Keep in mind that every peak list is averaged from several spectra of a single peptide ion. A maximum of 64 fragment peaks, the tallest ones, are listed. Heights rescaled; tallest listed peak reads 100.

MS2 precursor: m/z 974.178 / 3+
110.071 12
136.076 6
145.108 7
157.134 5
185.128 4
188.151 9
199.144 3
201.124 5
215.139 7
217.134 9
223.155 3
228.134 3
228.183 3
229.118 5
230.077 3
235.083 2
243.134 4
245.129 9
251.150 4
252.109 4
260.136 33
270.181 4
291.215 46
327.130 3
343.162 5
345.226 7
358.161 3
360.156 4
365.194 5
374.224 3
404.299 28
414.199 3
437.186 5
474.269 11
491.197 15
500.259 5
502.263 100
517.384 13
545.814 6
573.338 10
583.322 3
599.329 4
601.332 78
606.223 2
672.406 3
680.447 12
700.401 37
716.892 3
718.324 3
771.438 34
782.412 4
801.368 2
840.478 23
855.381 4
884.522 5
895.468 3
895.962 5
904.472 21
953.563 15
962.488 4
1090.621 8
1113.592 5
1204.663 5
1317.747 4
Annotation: imm. H = 110.071, imm. Y = 136.076, tag ion = 145.108, internal AI-CO = 157.134, internal AI = 185.128, internal VV = 199.144, internal EV-CO = 201.124, internal IE-CO = 215.139, internal PF-CO = 217.134, internal HL-CO = 223.155, internal IN = 228.134, internal EV = 229.118, internal ND = 230.077, internal IE = 243.134, internal PF = 245.129, internal HL = 251.150, internal NH = 252.109, b_1 = 260.136, internal VVA = 270.181, y_1 = 291.215, internal NDP = 327.130, internal IND = 343.162, a_2 = 345.226, internal DPF = 360.156, internal LNH = 365.194, y_2 = 404.299, internal AIND = 414.199, internal LC(cam)Y = 437.186, a_3 = 474.269, internal DPFM = 491.197, b_3 = 502.263, y_3 = 517.384, y_7²⁺ = 545.814, a_4 = 573.338, b_4-H2O = 583.322, b_4 = 601.332, a_5 = 672.406, y_4 = 680.447, b_5 = 700.401, y_10²⁺ = 716.892, internal PFMDLN = 718.324, b_6 = 771.438, y_11²⁺ = 782.412, y_5 = 840.478, b_7 = 884.522, y_13-H2O²⁺ = 895.468, y_13-NH3²⁺ = 895.962, y_13²⁺ = 904.472, y_6 = 953.563, y_7 = 1090.621, b_9 = 1113.592, y_8 = 1204.663, y_9 = 1317.747
Match: (itraq4)-DIEVVAINDPFMDLNHLC(cam)YLLK(itraq4) [99%]
Elemental formula: C127[13C]6H210N30[15N]2O37S2; Intensity explained: 94%; Backbone bonds with an ion: 18 of 21; Residues the ladder does not order: I2-E3, N8-D9, P10-F11

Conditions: Sampled organism(s): Plasmodium falciparum. Fragmented by HCD.